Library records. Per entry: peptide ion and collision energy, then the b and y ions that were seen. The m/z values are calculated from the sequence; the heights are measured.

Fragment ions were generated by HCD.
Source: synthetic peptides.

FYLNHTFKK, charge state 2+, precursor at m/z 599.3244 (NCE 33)
887.510,100 = y7
311.139,77 = b2
774.426,64 = y6
147.113,59 = y1
525.790,42 = y8++
523.324,40 = y4
660.383,39 = y5
1050.573,27 = y8
275.208,26 = y2
422.276,23 = y3
444.259,22 = y7++
776.373,19 = b6
675.325,13 = b5
387.716,11 = y6++
424.223,6 = b3
923.441,6 = b7
330.695,3 = y5++

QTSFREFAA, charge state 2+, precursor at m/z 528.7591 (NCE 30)
827.405,100 = y7
161.092,38 = y2
928.452,30 = y8
484.235,21 = b8++
740.373,20 = y6
230.114,19 = b2
593.304,19 = y5
896.426,7 = b7
749.358,5 = b6
967.463,5 = b8
308.160,4 = y3
448.717,4 = b7++
620.315,4 = b5
375.182,3 = b6++

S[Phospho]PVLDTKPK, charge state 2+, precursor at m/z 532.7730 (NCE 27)
701.419,100 = y6
449.274,51 = y8++
588.335,34 = y5
364.127,29 = b3
473.308,24 = y4
244.166,23 = y2
800.488,18 = y7
400.747,8 = y7++
265.058,5 = b2
372.261,4 = y3
477.211,4 = b4
592.238,3 = b5
897.540,3 = y8
821.380,2 = b7

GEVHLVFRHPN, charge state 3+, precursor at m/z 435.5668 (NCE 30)
230.114,100 = y2
559.815,71 = y9++
635.351,67 = b6
187.071,40 = b2
510.280,30 = y8++
769.410,23 = y6
882.494,19 = y7
670.342,17 = y5
133.061,11 = y1
469.764,11 = b8++
538.293,11 = b9++
423.199,10 = b4
391.713,9 = b7++
441.751,7 = y7++
523.274,6 = y4
536.283,6 = b5
938.521,6 = b8
385.209,4 = y6++
367.172,3 = y3

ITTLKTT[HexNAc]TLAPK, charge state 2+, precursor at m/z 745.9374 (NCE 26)
244.166,100 = y2
934.509,59 = y7
638.872,32 = y10++
1062.604,32 = y8
689.395,29 = y11++
315.203,22 = y3
429.271,19 = b4
215.139,18 = b2
316.187,16 = b3
588.348,8 = y9++
557.366,7 = b5
1175.688,7 = y9
658.413,6 = b6
833.461,6 = y6
1063.588,6 = b8

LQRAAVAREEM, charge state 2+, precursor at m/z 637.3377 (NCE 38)
876.424,100 = y8
433.770,55 = b8++
639.394,55 = b6
805.387,55 = y7
242.150,45 = b2
398.251,45 = b3
562.812,45 = b10++
710.431,45 = b7
150.058,36 = y1
635.282,36 = y5
498.291,27 = b9++
516.766,27 = y9++
540.325,27 = b5
734.350,27 = y6
469.288,9 = b4
564.245,9 = y4
580.796,9 = y10++

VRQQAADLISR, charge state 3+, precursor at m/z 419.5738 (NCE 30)
603.346,100 = y5
375.235,79 = y3
488.319,61 = y4
512.294,48 = b4
583.331,45 = b5
769.395,45 = b7
262.151,43 = y2
674.383,42 = y6
175.119,23 = y1
256.651,15 = b4++
292.169,11 = b5++
384.235,11 = b3
654.368,10 = b6
256.177,7 = b2
745.420,7 = y7
579.323,6 = y10++
882.479,5 = b8
192.621,3 = b3++
244.663,2 = y4++
327.688,2 = b6++
385.201,2 = b7++

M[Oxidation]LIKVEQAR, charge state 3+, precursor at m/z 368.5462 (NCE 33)
175.119,100 = y1
602.326,96 = y5
503.257,67 = y4
374.215,41 = y3
246.156,30 = y2
730.421,29 = y6
365.714,24 = y6++
422.256,6 = y7++
478.798,5 = y8++

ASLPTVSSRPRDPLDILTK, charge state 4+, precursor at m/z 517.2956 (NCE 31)
599.007,100 = y16+++
636.702,18 = y17+++
665.713,11 = y18+++
147.113,6 = y1
566.656,6 = y15+++
248.160,5 = y2
799.492,5 = y7
159.076,4 = b2
474.329,3 = y4
532.974,2 = y14+++
584.340,2 = y10++
798.957,2 = y14++
849.481,2 = y15++
898.007,2 = y16++
450.251,1 = b9++

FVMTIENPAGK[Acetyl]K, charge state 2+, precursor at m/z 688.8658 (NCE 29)
1130.587,100 = y10
247.144,92 = b2
785.415,92 = y7
999.547,82 = y9
898.499,58 = y8
542.330,56 = y5
656.373,44 = y6
374.240,14 = y3
479.232,14 = b4
565.797,13 = y10++
147.113,9 = y1
378.185,9 = b3
317.218,7 = y2
449.753,6 = y8++
500.277,6 = y9++
1229.656,6 = y11
445.277,4 = y4
592.316,2 = b5

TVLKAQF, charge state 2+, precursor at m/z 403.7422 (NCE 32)
606.361,100 = y5
201.123,58 = b2
493.277,45 = y4
166.086,27 = y1
294.145,24 = y2
365.182,23 = y3
705.429,7 = y6
513.340,5 = b5
353.218,4 = y6++
641.398,3 = b6
314.207,2 = b3

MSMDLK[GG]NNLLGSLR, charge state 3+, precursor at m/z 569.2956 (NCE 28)
545.341,100 = y5
432.257,80 = y4
219.080,18 = b2
787.920,17 = y13++
658.425,14 = y6
744.404,13 = y12++
564.828,11 = y9++
175.119,10 = y1
886.510,10 = y8
678.883,9 = y11++
581.273,8 = b9++
465.147,7 = b4
375.235,6 = y3
772.468,6 = y7
524.731,5 = b8++
578.231,4 = b5
1048.455,4 = b8
273.174,3 = y5++
288.203,2 = y2
934.412,2 = b7
1128.648,2 = y9
1161.539,2 = b9
329.716,1 = y6++
350.120,1 = b3

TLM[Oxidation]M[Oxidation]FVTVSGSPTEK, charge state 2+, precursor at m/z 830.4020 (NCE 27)
905.457,100 = y9
723.336,89 = y13++
705.341,77 = y7
1004.526,55 = y10
474.256,40 = y4
1151.594,34 = y11
1298.630,31 = y12
618.309,28 = y6
804.410,27 = y8
656.278,20 = b5
755.347,17 = b6
362.174,14 = b3
509.210,12 = b4
215.139,11 = b2
147.113,6 = y1
561.288,5 = y5
955.463,5 = b8
856.394,4 = b7
1445.665,4 = y13